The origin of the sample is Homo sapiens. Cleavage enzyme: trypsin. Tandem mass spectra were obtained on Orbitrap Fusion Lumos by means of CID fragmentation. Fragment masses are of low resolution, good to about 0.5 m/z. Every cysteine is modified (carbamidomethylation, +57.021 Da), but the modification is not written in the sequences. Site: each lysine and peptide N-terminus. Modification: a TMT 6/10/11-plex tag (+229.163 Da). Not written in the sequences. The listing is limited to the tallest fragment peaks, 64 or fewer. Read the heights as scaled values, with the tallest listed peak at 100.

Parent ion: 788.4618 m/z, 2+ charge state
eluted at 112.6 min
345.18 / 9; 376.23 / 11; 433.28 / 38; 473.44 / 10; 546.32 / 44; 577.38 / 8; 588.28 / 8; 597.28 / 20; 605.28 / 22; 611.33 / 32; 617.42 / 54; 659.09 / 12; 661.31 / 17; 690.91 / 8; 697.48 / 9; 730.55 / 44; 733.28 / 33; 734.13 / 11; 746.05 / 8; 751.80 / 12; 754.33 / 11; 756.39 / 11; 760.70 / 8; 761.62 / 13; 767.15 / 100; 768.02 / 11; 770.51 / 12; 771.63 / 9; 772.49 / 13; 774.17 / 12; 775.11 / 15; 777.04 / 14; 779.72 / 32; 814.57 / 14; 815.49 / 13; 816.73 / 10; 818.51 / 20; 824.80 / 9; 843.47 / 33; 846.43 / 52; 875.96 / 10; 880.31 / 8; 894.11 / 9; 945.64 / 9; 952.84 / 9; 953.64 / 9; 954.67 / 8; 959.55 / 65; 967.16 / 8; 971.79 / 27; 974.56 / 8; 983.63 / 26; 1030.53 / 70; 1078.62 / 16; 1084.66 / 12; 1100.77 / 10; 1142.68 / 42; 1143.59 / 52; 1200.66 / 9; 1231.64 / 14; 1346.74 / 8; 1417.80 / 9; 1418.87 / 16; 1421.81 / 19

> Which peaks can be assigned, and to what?
345.18 -> b1 | 376.23 -> y1 | 433.28 -> y2 | 546.32 -> y3 | 577.38 -> a3 | 588.28 -> b3-NH3 | 605.28 -> b3 | 617.42 -> y4 | 730.55 -> y5 | 733.28 -> b4 | 734.13 -> b4 isotope | 779.72 -> precursor-H2O++ | 843.47 -> y6 | 846.43 -> b5 | 959.55 -> b6 | 1030.53 -> b7 | 1100.77 -> y8 | 1143.59 -> b8 | 1200.66 -> b9 | 1231.64 -> y9

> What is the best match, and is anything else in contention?
DMEQLLALGK - confident, 99%